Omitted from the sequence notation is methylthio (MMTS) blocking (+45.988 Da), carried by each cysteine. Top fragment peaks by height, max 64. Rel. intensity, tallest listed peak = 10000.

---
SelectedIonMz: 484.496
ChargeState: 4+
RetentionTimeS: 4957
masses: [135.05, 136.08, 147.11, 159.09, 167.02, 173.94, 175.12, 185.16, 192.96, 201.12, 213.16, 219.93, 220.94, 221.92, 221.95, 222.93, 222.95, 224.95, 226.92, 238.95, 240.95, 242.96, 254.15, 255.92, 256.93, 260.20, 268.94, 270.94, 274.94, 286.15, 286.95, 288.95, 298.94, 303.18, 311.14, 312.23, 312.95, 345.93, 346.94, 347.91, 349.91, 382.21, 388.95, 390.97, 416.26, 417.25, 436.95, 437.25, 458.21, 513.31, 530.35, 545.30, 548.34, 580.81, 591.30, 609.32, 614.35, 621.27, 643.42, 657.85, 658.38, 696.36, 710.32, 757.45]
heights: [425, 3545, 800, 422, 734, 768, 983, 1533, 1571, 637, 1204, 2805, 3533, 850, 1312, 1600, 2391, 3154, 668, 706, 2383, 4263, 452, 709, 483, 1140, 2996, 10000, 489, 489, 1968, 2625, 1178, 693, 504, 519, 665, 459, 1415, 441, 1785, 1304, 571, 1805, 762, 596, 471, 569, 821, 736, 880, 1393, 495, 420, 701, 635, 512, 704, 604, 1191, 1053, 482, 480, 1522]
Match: YWRDPGAFRGDTPIQR
Conf.: secure
Modifications: none | Elemental formula: C87H127N27O24 | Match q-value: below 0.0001 | Protein match: High-affinity glutamine permease (GNP1, P48813) | Protein's organism: Saccharomyces cerevisiae | Measured neutral mass: 1933.955 Da
Ion assignments:
* 136.08 = imm Y
* 159.09 = imm W
* 175.12 = y1
* 286.15 = y2-NH3
* 303.18 = y2
* 311.14 = b4^2
* 416.26 = y3
* 513.31 = y4
* 580.81 = y10^2
* 591.30 = y15^3
* 609.32 = y11^2
* 621.27 = b4
* 657.85 = y12^2

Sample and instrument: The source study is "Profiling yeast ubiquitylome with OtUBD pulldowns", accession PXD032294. Taxonomy: Saccharomyces cerevisiae. Recorded for this sample: material: whole cell lysate, affinity pulldown eluate; medium: YPD; time: mid-exponential phase. The proteins had been digested by trypsin. Which instrument? Q Exactive.